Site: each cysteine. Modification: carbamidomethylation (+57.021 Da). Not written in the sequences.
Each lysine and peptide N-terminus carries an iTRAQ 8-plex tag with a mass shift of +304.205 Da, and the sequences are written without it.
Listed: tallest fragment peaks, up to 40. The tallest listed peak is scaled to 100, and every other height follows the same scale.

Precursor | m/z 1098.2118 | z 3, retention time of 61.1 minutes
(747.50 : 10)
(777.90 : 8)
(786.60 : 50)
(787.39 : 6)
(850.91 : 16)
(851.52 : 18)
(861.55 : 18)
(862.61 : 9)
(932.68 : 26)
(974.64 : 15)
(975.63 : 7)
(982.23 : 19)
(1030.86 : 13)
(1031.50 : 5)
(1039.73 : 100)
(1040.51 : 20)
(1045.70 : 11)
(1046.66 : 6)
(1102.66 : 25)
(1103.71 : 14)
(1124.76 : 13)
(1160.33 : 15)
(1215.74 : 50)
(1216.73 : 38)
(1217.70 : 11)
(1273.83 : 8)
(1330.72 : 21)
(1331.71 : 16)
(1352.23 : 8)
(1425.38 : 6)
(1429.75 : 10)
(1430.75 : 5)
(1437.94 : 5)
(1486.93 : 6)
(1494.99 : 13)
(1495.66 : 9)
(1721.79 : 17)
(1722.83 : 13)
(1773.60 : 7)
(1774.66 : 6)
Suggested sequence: NCGSFTREEADEYVDIGALNGVFVLGR
Certainty: probable
Lower-ranked matches: none found
Mods: only the fixed ones; Theoretical neutral mass: 3291.6137 Da; Mass error: -0.0 ppm; Share of listed intensity explained: 71%; Bonds covered: 12 of 26; Residues whose order the peaks leave open: C2-D11, G21-F23, V24-R27
What each peak is:
(747.50 : 10) y7
(777.90 : 8) ?
(786.60 : 50) b11^2+
(787.39 : 6) ?
(850.91 : 16) b12^2+
(851.52 : 18) ?
(861.55 : 18) y8
(862.61 : 9) y8 M+1
(932.68 : 26) b13^2+
(974.64 : 15) y9
(975.63 : 7) y9 M+1
(982.23 : 19) b14^2+
(1030.86 : 13) ?
(1031.50 : 5) ?
(1039.73 : 100) b15^2+
(1040.51 : 20) ?
(1045.70 : 11) y10
(1046.66 : 6) y10 M+1
(1102.66 : 25) y11
(1103.71 : 14) y11 M+1
(1124.76 : 13) b17^2+
(1160.33 : 15) b18^2+
(1215.74 : 50) y12
(1216.73 : 38) ?
(1217.70 : 11) ?
(1273.83 : 8) b20^2+
(1330.72 : 21) y13
(1331.71 : 16) y13 M+1
(1352.23 : 8) ?
(1425.38 : 6) b23^2+
(1429.75 : 10) y14
(1430.75 : 5) y14 M+1
(1437.94 : 5) y26^2+
(1486.93 : 6) ?
(1494.99 : 13) ?
(1495.66 : 9) ?
(1721.79 : 17) ?
(1722.83 : 13) ?
(1773.60 : 7) ?
(1774.66 : 6) ?

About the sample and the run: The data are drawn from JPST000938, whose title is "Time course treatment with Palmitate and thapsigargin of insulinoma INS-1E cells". The biological material was derived from Rattus rattus. Rat INS-1E insulinoma cells were treated with palmitate or thapsigargin over a time course (0, 4, 16, 24 h) in biological duplicate, each set labelled with iTRAQ 8-plex. The study maps the beta-cell proteome response to lipotoxicity and ER stress. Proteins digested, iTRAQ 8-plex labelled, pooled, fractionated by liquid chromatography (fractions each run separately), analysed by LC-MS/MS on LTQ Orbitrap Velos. Recorded for this sample: material: INS-1E insulinoma cells; strain: INS-1E. The peptides result from digestion with trypsin. Instrument: LTQ Orbitrap Velos, CID. Fragment m/z values are accurate only to about 0.5.